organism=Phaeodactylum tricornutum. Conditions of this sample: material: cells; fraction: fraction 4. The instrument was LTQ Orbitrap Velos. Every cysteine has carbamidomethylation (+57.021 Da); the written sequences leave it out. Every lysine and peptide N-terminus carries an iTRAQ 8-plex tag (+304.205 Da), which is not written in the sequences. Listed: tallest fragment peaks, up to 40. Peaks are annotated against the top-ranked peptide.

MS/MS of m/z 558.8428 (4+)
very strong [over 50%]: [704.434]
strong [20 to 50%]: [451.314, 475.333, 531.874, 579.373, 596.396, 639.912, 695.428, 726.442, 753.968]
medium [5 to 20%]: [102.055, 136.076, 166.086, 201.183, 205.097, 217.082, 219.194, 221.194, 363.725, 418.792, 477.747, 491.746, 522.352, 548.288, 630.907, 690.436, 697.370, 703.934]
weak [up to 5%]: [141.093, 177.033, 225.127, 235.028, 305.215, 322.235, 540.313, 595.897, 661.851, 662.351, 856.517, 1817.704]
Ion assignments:
y1 +K: 451.314
y2 +A: 522.352
y3 +G: 579.373
y4 +F: 726.442
y4^2: 363.725
b2^2 +KV: 418.792
b3^2 +L: 475.333
b4^2 +L: 531.874
b5^2 +E: 596.396
b6^2 +S: 639.912
b7^2 +E: 704.434
b8^2 +V: 753.968
b6-H2O^2: 630.907
b7-H2O^2: 695.428
int(FG): 205.097
int(ES): 217.082
imm(E): 102.055
intact tag: 305.215
Likeliest peptide: KVLLESEVFGAK
ID confidence: almost certain, 99%
Mods: only the fixed ones; Molecular formula: C82[13C]21H174N23[15N]3O27; Precursor mass error: -10.6 ppm; Share of listed intensity explained: 74%; Bond coverage: 10 of 11; Order not shown by the fragments: K1-V2